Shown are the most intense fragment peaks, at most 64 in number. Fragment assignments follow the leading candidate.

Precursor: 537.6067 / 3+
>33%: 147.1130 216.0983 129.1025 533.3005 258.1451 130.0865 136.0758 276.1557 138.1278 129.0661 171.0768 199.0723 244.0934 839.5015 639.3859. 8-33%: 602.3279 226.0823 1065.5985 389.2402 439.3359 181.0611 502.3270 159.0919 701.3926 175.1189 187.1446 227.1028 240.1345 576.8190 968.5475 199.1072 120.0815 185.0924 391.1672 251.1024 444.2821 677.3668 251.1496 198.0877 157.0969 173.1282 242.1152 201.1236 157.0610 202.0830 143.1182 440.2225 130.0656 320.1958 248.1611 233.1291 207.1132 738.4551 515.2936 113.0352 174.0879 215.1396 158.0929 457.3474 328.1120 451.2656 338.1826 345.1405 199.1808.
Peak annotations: 147.11 y1, 276.16 y2, 389.24 y3, 502.33 y4, 639.39 y5, 320.20 y5²⁺, 738.46 y6, 839.50 y7, 968.55 y8, 1065.60 y9, 533.30 y9²⁺, 576.82 y10²⁺, 216.10 b2, 345.14 b3, 129.10 y1-H2O, 130.09 y1-NH3, 258.15 y2-H2O, 130.07 y2-NH3²⁺, 198.09 b2-H2O, 199.07 b2-NH3, 328.11 b3-NH3, 157.10 internal-SP-CO, 173.13 internal-TV-CO, 174.09 internal-NS-CO, 185.09 internal-SP, 199.11 internal-PE-CO, 201.12 internal-TV, 202.08 internal-NS, 226.08 internal-NE-H2O, 227.10 internal-PE, 244.09 internal-NE, 251.15 internal-HL, 338.18 internal-TVH, 451.27 internal-TVHL, 677.37 internal-PETVHL
Proposed peptide: TNENSPETVHLIEK
Posterior probability: 0.99
Theoretical neutral mass: 1609.7948 Da
Mass error: +2.2 ppm
From protein: Solute carrier family 12 member 1 (nkcc-1, H8ESD5)
Location: 915-928
Measured neutral mass: 1609.798 Da
Order not fixed by the main ion series: T1-N2

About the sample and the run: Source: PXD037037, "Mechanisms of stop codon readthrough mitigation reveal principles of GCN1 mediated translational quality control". Species listed for the study: Caenorhabditis elegans and Homo sapiens. The protein sample was treated with trypsin for digestion. The instrument was Q Exactive HF, and the fragmentation method was HCD.